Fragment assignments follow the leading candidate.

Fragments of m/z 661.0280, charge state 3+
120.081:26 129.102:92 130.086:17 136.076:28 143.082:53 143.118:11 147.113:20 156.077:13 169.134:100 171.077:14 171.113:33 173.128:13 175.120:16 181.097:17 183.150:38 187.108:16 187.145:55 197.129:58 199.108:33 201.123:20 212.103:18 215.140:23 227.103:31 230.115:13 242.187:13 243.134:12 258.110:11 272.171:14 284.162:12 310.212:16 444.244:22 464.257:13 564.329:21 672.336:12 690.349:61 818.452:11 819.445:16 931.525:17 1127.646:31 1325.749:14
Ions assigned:
| m/z | ion |
|---|---|
| 129.102 | y1-H2O |
| 690.349 | y6 |
| 143.082 | b2 |
| 1127.646 | y10 |
| 564.329 | y10²⁺ |
| 147.113 | y1 |
| 130.086 | y1-NH3 |
| 931.525 | y8 |
| 310.212 | int(PVI) |
| 1325.749 | y12 |
| 464.257 | y4 |
| 284.162 | int(PVS) |
| 672.336 | y6-H2O |
| 818.452 | y7 |
Possible sequences:
  AAEPVSTPTPVIKPEVSMK	probable
Modified residues: none
Formula: C88H149N21O28S
Error: +1.0 ppm
Explained intensity: 37%
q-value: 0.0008
Measured neutral mass: 1980.062 Da
Residues whose order the peaks leave open: E3-T7, P8-T9, P10-V11, P14-E15, V16-M18

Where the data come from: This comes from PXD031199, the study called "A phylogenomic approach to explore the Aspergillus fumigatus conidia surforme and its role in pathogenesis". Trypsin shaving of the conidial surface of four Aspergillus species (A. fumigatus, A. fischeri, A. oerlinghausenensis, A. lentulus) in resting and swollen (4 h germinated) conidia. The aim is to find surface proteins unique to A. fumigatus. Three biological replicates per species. Conditions of this sample: material: conidial surface peptides (trypsin shaving); medium: potato dextrose agar. The sample was digested using trypsin. Mass spectrometer used: Q Exactive HF.